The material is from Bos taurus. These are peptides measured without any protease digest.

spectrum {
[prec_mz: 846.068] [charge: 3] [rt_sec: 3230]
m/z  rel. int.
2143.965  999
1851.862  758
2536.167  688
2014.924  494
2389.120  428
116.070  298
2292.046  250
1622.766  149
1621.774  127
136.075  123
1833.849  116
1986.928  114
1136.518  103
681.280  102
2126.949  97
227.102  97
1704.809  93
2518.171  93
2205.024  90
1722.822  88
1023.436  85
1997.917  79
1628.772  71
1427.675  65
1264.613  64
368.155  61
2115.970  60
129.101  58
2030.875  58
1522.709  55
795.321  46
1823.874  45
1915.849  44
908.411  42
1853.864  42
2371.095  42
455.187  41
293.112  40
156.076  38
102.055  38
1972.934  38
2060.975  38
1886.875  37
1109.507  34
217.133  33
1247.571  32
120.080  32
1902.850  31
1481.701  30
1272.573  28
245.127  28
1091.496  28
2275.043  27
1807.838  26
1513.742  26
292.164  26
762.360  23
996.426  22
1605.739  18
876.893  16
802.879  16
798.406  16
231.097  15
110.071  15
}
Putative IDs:
1. FPSGSSSSSATIYKIDINPESPDH | confident
Matched intensity: 38%; Taxon: Bos taurus; Precursor neutral mass: 2535.182 Da; Residues whose order the peaks leave open: G4-S5, S6-T11, P19-E20, P22-D23
Assigned peaks: Imm-E (102.06), Imm-H (110.07), Imm-F (120.08), Imm-Y (136.08), y1 (156.08), a2 (217.13), b2 (245.13), y3 (368.16), y4 (455.19), y6 (681.28), y7 (795.32), y8 (908.41), b11 (996.43), y9 (1023.44), b12-H2O (1091.50), b12 (1109.51), y10 (1136.52), y11 (1264.61), b13 (1272.57), y12 (1427.68), b15 (1513.74), b16 (1628.77), y19 (2060.98), y21 (2205.02), y22-NH3 (2275.04), y22 (2292.05), y23-H2O (2371.10), y23 (2389.12), parent (2536.17)